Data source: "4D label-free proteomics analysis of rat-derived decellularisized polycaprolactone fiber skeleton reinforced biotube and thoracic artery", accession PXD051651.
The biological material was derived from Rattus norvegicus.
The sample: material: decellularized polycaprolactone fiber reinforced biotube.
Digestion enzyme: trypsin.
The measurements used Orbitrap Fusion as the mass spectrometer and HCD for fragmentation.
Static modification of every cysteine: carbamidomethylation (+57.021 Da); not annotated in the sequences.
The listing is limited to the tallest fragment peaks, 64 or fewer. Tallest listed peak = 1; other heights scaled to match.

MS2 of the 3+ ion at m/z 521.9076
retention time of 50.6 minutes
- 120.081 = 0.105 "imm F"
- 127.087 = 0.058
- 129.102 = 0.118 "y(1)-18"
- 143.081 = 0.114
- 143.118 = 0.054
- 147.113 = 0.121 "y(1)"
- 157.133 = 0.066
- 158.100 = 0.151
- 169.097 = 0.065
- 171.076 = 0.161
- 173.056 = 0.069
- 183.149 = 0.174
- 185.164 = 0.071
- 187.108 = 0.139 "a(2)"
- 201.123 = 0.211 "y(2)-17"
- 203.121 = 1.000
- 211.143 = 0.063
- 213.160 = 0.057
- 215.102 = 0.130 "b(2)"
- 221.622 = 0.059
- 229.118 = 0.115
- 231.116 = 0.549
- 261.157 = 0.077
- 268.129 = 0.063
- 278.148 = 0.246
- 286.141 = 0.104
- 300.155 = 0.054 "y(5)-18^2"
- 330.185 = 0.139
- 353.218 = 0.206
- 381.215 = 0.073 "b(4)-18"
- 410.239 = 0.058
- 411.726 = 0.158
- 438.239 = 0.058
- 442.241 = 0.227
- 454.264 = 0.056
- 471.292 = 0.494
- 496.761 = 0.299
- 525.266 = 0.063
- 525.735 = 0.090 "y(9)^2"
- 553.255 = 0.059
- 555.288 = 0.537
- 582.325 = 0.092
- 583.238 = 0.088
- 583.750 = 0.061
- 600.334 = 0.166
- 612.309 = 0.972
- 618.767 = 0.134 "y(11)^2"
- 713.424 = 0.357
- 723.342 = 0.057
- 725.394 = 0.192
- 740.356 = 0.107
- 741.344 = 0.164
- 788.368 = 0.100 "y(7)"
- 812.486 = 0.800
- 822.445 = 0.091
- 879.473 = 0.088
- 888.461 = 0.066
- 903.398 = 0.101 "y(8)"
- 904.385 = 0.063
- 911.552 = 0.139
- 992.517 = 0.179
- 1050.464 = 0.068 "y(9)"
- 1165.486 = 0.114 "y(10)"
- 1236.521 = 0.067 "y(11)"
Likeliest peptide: VDLADFDGNHDFAK
Confidence: 90%
Modifications: none
Calculated mass: 1562.7001 Da
Mass error: +0.5 ppm
Matched intensity: 15%
Bonds covered: 7 of 13
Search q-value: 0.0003
Probable co-eluting peptide: MVVLEPLNK, 2+, precursor 521.80. Ions: b(2) at 231.116, y(2) at 261.157, b(3) at 330.185, y(4) at 471.292, y(5) at 600.334, y(7) at 812.486, y(8) at 911.552